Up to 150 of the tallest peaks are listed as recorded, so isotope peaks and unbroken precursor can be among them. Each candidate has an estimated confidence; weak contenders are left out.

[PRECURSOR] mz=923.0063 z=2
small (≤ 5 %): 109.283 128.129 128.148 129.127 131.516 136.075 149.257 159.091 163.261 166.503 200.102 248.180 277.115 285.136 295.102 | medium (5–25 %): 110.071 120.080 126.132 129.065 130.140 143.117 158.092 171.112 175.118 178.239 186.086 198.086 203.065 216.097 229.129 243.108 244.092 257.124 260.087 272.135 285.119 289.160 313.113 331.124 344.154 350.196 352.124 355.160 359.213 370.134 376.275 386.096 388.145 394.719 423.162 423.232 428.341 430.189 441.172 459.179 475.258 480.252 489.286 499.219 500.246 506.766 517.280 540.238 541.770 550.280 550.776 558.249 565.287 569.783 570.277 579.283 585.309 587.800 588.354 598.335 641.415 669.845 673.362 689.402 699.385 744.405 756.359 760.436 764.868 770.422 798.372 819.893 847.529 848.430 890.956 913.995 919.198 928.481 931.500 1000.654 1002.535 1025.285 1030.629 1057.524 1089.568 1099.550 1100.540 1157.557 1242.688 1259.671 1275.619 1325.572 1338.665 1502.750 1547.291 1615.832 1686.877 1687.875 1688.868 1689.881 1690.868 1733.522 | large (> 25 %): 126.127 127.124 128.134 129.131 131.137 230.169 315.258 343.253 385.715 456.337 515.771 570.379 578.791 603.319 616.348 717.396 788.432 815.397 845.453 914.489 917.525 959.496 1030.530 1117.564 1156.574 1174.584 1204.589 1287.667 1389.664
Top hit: [+229.1629]-LINAFELPDQSVNR [very high]
PTMs: a TMT 6/10/11-plex tag on the N-terminus
Elemental formula: C79[13C]4H134N21[15N]O25
Monoisotopic mass: 1843.9995 Da
Precursor error: -0.8 ppm
Backbone bonds with an ion: 11 of 13
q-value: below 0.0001
Protein: Transporter (SLC6A18, A0ABI7VSZ6)
Location: 330-343
Neutral mass: 1843.998 Da
Residues whose order the peaks leave open: P8-D9, S11-V12
Marked peaks: 175.118: y1; 289.160: y2; 475.258: y4; 603.319: y5; 815.397: y7; 928.481: y8; 1057.524: y9; 1204.589: y10; 1275.619: y11; 1389.664: y12; 1502.750: y13; 343.253: b1; 456.337: b2; 570.379: b3; 641.415: b4; 917.525: b6; 1242.688: b9; 158.092: y1-NH3; 272.135: y2-NH3; 585.309: y5-H2O; 798.372: y7-NH3; 315.258: a1; 428.341: a2; 913.995: precursor-H2O(2+); 914.489: precursor-NH3(2+); 313.113: internal DQS-H2O; 331.124: internal DQS; 430.189: internal DQSV; 120.080: imm. F; 230.169: intact tag; 126.127: tag reporter; 126.132: tag reporter; 127.124: tag reporter; 128.129: tag reporter; 128.134: tag reporter; 129.127: tag reporter; 129.131: tag reporter; 130.140: tag reporter; 131.137: tag reporter

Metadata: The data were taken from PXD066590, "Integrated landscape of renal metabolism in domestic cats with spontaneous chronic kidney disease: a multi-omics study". Sample origin: Felis catus. Sample conditions: material: kidney cortex. The protein sample was treated with trypsin for digestion. The instrument in this experiment was Orbitrap Fusion Lumos.